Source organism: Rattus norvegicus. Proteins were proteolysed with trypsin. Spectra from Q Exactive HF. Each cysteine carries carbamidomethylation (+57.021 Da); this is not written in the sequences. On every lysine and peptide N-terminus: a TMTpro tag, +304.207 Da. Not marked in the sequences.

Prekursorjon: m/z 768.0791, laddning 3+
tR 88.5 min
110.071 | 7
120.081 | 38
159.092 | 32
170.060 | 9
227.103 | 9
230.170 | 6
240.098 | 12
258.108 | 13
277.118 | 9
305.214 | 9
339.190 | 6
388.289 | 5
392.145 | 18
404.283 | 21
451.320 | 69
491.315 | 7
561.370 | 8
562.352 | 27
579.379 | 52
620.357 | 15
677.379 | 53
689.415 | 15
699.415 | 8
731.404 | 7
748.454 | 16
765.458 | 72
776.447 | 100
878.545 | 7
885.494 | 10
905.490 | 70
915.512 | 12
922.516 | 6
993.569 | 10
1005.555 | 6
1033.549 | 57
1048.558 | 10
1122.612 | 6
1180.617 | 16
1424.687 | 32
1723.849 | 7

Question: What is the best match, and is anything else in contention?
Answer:
1. VSEGVEQFEDIWQK - high, 99%

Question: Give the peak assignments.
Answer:
776.447 → b5
765.458 → y3
905.490 → b6
451.320 → y1
1033.549 → b7
677.379 → b4
579.379 → y2
120.081 → Imm-F
1424.687 → b10
159.092 → Imm-W
562.352 → y2-NH3
404.283 → b1
392.145 → internal-FED
1180.617 → b8
748.454 → a5
620.357 → b3
258.108 → internal-EQ
240.098 → internal-EQ-H2O
993.569 → y5
277.118 → internal-FE
305.214 → tag ion
561.370 → y2-H2O
1723.849 → b12
491.315 → b2
878.545 → y4
1005.555 → a7
1122.612 → y6